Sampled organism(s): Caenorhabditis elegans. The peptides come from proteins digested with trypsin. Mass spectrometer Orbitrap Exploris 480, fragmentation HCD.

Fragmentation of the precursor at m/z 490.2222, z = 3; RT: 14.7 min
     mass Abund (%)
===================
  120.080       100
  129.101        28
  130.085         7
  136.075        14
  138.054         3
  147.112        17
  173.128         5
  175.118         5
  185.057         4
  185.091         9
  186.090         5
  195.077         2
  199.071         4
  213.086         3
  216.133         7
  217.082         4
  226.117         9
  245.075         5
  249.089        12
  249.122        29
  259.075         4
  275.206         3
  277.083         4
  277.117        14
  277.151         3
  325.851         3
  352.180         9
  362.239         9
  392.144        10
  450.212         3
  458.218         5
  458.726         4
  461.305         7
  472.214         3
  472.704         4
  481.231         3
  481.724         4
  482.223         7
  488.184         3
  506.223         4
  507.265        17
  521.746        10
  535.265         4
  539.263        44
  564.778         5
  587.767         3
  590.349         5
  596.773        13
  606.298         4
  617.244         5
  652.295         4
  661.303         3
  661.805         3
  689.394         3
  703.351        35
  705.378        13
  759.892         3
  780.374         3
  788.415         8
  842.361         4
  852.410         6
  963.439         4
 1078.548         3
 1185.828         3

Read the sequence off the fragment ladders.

The precursor is at m/z 490.2222, its charge is 3+, and its neutral mass is 1467.645 Da.

y ladder (C-terminus first), start = water + proton (19.018):
y1 147.112: +128.094 = K
y2 275.206: +128.094 = K
y3 362.239: +87.033 = S
y4 461.305: +99.066 = V
y5 590.349: +129.044 = E
y6 705.378: +115.029 = D
y7 852.410: +147.032 = M(+15.99)
Beyond the last y ion, up to the whole peptide (MH+): 616.24 = an unresolved gap

From the N-terminus, the b series, with one proton (1.007) as its origin:
b2 277.117: +276.110 = a gap, perhaps E + F
b3 392.144: +115.027 = D

Across the two ladders, b 392.144 to the complement of y 852.410: 225.11 = a gap, perhaps P + Q

Combined: [gap 276.110]D[gap 225.11]M[Oxidation]DEVSKK. These steps give only the mass of each gap.

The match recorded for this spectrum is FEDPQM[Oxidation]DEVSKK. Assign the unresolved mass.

FE accounts for the 276.110 gap (calc. 276.111).
PQ accounts for the 225.11 gap (calc. 225.111).
Peptide mass: 1467.655 Da (calculated).

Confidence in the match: 0.90
Assigned peaks:
120.08,immonium F
129.10,y1-18
130.09,y1-17
147.11,y1
185.09,int. DP-28
213.09,int. DP
216.13,int. SK
217.08,int. ED-28
226.12,int. PQ
245.08,int. ED
249.12,a2
275.21,y2
277.12,b2
362.24,y3
392.14,b3
461.31,y4
482.22,y8-17(2+)
507.27,y9-64(2+)
539.26,y9(2+)
564.78,y10-64(2+)
587.77,y10-18(2+)
590.35,y5
596.77,y10(2+)
652.30,y11-18(2+)
661.30,y11(2+)
661.81,y11(2+) iso1
705.38,y6
788.42,y7-64
852.41,y7
963.44,y8-17